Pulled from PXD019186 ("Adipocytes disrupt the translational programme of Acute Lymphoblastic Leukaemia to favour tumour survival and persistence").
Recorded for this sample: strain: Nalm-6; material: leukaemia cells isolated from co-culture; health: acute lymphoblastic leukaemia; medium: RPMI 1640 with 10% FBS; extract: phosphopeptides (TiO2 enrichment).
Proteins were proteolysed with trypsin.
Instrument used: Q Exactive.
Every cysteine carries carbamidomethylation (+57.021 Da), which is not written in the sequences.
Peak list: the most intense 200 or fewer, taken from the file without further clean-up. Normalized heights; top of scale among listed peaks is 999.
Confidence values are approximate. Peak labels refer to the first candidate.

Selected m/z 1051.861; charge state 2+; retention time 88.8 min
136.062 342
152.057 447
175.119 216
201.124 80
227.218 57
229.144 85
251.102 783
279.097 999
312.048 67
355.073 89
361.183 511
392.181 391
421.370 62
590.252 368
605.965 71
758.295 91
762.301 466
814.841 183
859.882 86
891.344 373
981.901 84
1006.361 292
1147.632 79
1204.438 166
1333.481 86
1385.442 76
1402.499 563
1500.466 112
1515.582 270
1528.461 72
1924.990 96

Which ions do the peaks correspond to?
m/z 175.119: y(1)
m/z 361.183: y(3)
m/z 590.252: y(5)
m/z 762.301: y(7)
m/z 891.344: y(8)
m/z 1006.361: y(9)
m/z 279.097: b(2)
m/z 392.181: b(3)
m/z 1204.438: y(11)-H3PO4
m/z 1333.481: y(12)-H3PO4
m/z 1500.466: y(13)-H3PO4
m/z 251.102: a(2)

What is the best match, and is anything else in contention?
DYLLS[Phospho]ES[Phospho]EDEGDNDGER [confident]

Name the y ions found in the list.
y1, y3, y5, y7, y8 and y9.

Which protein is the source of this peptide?
U3 small nucleolar RNA-associated protein 14 homolog A (UTP14A, Q9BVJ6), residues 25 to 41.

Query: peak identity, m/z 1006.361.
At m/z 1006.361: y(9), corresponding to the last 9 residues (DEGDNDGER), charge 1+.